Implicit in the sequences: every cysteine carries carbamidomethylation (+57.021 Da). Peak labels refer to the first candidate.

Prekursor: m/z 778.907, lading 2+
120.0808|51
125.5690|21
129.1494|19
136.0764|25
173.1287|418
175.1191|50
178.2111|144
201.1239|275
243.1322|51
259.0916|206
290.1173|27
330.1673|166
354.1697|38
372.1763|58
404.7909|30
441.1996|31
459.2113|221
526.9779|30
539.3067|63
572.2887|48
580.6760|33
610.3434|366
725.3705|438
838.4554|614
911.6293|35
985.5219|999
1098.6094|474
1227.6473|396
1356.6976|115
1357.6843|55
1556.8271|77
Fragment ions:
120.0808 → imm. F
173.1287 → a2
175.1191 → y1
201.1239 → b2
243.1322 → LE internal
259.0916 → EE internal
330.1673 → b3
354.1697 → LEE-H2O internal
372.1763 → LEE internal
441.1996 → b4-H2O
459.2113 → b4
539.3067 → y4
572.2887 → b5
610.3434 → y5
725.3705 → y6
838.4554 → y7
985.5219 → y8
1098.6094 → y9
1227.6473 → y10
1356.6976 → y11
Possible peptides: {"SLEELFLDANHIR": 0.99}
Order not shown by the fragments: S1-L2, N10-I12

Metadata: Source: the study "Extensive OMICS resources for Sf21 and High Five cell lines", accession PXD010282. Species in the dataset: Spodoptera frugiperda and Trichoplusia ni. Sample conditions: strain: High Five; material: cells; extract: tryptic peptides, high pH reversed-phase prefractionated; method: MaxQuant Andromeda peak list, HCD FTMS. Digestion protease: trypsin. These are deconvoluted peaks, so an ion of higher charge, the precursor included, can appear at its 1+ m/z.